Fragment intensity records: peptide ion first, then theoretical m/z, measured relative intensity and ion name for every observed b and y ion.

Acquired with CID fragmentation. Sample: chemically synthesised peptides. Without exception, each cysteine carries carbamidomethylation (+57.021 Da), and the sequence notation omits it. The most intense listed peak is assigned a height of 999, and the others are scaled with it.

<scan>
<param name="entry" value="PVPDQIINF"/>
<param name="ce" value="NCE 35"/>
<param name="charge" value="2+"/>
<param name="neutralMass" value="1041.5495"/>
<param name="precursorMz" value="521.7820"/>
<masses>166.086 197.128 280.129 393.213 409.208 506.297 537.267 634.356 650.351 763.435 846.436 877.478</masses>
<heights>130 20 519 629 30 290 100 80 859 999 40 450</heights>
<ion>"y1" "b2" "y2" "y3" "b4" "y4" "b5" "y5" "b6" "b7" "y7" "b8"</ion>
</scan>

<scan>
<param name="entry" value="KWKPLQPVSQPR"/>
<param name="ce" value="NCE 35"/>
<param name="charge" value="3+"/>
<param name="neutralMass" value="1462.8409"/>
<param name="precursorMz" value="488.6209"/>
<masses>158.094 175.119 270.668 272.172 315.182 327.210 342.195 391.240 400.230 406.225 439.766 443.277 487.262 511.293 532.816 540.329 575.341 586.331 596.846 645.372 653.413 668.380 683.383 781.472 811.442 1021.579</masses>
<heights>10 40 30 60 60 20 490 160 40 30 30 30 20 50 20 20 80 70 20 10 70 529 999 150 20 70</heights>
<ion>"b2++" "y1" "b4++" "y2" "b2" "b5++" "y6++" "b6++" "y3" "y7++" "b7++" "b3" "y4" "y9++" "b9++" "b4" "y10++" "y5" "b10++" "b11++" "b5" "y11++" "y6" "b6" "y7" "y9"</ion>
</scan>

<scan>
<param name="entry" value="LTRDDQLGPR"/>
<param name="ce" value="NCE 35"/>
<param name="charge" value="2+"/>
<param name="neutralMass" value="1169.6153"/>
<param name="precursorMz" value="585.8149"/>
<masses>175.119 215.139 272.172 329.193 343.185 371.240 442.277 478.749 486.267 529.273 570.336 601.294 685.363 729.353 800.390 842.437 899.458 996.511</masses>
<heights>20 40 40 110 10 60 90 50 230 120 999 939 280 90 240 190 200 40</heights>
<ion>"y1" "b2" "y2" "y3" "y6++" "b3" "y4" "y8++" "b4" "y9++" "y5" "b5" "y6" "b6" "y7" "b7" "b8" "b9"</ion>
</scan>

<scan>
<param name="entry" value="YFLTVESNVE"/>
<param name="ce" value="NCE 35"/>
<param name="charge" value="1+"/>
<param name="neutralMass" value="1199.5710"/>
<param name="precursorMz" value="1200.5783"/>
<masses>424.223 525.271 577.246 624.339 676.315 753.382 777.362 840.414 890.447 954.457 1037.515 1053.525</masses>
<heights>10 20 30 30 50 50 40 30 50 130 30 999</heights>
<ion>"b3" "b4" "y5" "b5" "y6" "b6" "y7" "b7" "y8" "b8" "y9" "b9"</ion>
</scan>

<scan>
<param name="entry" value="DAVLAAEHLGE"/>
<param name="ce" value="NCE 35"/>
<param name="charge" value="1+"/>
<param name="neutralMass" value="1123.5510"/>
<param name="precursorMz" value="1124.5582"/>
<masses>455.225 470.261 541.298 584.267 655.305 670.341 726.342 807.400 839.426 920.484 938.494 977.505 1009.531</masses>
<heights>80 20 30 40 60 100 60 490 60 999 30 430 80</heights>
<ion>"y4" "b5" "b6" "y5" "y6" "b7" "y7" "b8" "y8" "b9" "y9" "b10" "y10"</ion>
</scan>

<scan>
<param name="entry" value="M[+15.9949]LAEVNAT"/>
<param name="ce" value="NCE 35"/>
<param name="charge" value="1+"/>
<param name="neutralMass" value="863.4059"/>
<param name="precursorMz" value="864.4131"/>
<masses>261.127 332.164 404.214 461.206 533.257 560.275 604.294 674.318 717.378 745.355</masses>
<heights>40 70 10 230 60 440 50 300 80 999</heights>
<ion>"b2" "b3" "y4" "b4" "y5" "b5" "y6" "b6" "y7" "b7"</ion>
</scan>

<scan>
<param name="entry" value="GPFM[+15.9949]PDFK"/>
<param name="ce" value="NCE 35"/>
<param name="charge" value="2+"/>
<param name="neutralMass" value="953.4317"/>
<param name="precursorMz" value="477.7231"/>
<masses>147.113 155.081 294.181 302.150 400.686 409.208 449.185 506.261 653.296 661.265 800.365 808.333</masses>
<heights>20 60 909 100 170 10 689 689 280 999 360 60</heights>
<ion>"y1" "b2" "y2" "b3" "y6++" "y3" "b4" "y4" "y5" "b6" "y6" "b7"</ion>
</scan>

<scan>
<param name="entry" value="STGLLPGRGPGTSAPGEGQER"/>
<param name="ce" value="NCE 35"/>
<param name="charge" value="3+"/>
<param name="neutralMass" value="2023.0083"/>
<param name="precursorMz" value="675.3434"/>
<masses>359.193 386.683 472.277 489.242 591.317 593.278 618.284 621.789 626.836 728.350 768.394 772.358 776.877 833.419 843.396 889.961 918.472 1252.664</masses>
<heights>30 70 100 10 20 20 90 10 170 20 50 170 999 240 10 30 110 20</heights>
<ion>"b4" "y7++" "b5" "y4" "b13++" "y12++" "y5" "y13++" "b14++" "y15++" "b17++" "y7" "y16++" "y17++" "y8" "y18++" "y19++" "b14"</ion>
</scan>

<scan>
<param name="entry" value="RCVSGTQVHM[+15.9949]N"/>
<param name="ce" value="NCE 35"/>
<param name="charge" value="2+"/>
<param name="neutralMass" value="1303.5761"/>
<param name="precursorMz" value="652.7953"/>
<masses>280.096 417.155 494.729 503.239 513.251 574.745 586.769 644.282 661.309 789.367 888.436 889.383 1025.495 1148.482</masses>
<heights>50 190 40 50 420 799 999 400 50 150 609 410 200 40</heights>
<ion>"y2" "y3" "y9++" "b4" "b9++" "y10++" "b10++" "y5" "b6" "b7" "b8" "y8" "b9" "y10"</ion>
</scan>

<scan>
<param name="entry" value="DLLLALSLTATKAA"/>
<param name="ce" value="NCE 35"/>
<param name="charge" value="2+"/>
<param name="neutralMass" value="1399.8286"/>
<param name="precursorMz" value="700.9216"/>
<masses>289.187 455.286 526.324 562.320 586.866 620.879 639.408 643.408 656.398 726.440 839.524 940.571 1011.608 1112.656 1240.751</masses>
<heights>10 20 40 30 30 420 100 30 999 20 30 30 20 50 130</heights>
<ion>"y3" "b4" "b5" "y6" "y12++" "b12++" "b6" "y13++" "b13++" "b7" "b8" "b9" "b10" "b11" "b12"</ion>
</scan>

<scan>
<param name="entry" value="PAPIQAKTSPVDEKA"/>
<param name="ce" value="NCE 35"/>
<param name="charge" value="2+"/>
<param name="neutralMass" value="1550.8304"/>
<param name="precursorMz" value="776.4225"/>
<masses>347.193 379.234 462.219 507.293 561.288 578.330 587.309 603.330 643.851 658.341 667.851 692.378 706.425 727.896 731.899 745.373 807.472 846.420 894.504 974.515 1045.552 1090.625 1173.611 1205.652 1334.695 1383.748</masses>
<heights>80 20 40 30 20 60 20 30 20 120 50 999 70 80 370 150 20 100 100 70 100 50 40 220 50 20</heights>
<ion>"y3" "b4" "y4" "b5" "y5" "b6" "y11++" "b12++" "y12++" "y6" "b13++" "y13++" "b7" "y14++" "b14++" "y7" "b8" "y8" "b9" "y9" "y10" "b11" "y11" "b12" "b13" "y13"</ion>
</scan>

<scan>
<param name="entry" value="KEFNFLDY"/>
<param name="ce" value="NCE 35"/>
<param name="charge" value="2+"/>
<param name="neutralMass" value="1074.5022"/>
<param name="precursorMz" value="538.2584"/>
<masses>182.081 258.145 297.108 390.208 405.213 410.192 447.721 519.256 557.261 666.325 671.304 779.409 818.372 894.436</masses>
<heights>330 20 619 50 80 140 160 130 110 240 60 909 50 999</heights>
<ion>"y1" "b2" "y2" "b6++" "b3" "y3" "b7++" "b4" "y4" "b5" "y5" "b6" "y6" "b7"</ion>
</scan>

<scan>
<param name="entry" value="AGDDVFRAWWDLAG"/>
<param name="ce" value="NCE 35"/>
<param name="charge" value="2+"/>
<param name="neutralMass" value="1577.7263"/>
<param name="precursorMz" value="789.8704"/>
<masses>244.093 359.120 375.187 458.188 561.267 602.780 605.257 610.814 660.294 668.328 716.836 725.841 747.346 752.354 754.352 761.358 832.395 974.484 1018.474 1121.553 1204.553 1319.580 1335.648 1432.664</masses>
<heights>10 20 30 20 80 20 20 10 180 140 649 40 50 999 60 150 70 30 190 40 140 60 50 10</heights>
<ion>"b3" "b4" "y4" "b5" "y5" "b10++" "b6" "y10++" "b11++" "y11++" "b12++" "y12++" "y6" "b13++" "y13++" "b7" "b8" "y8" "b9" "y9" "b10" "b11" "y11" "b12"</ion>
</scan>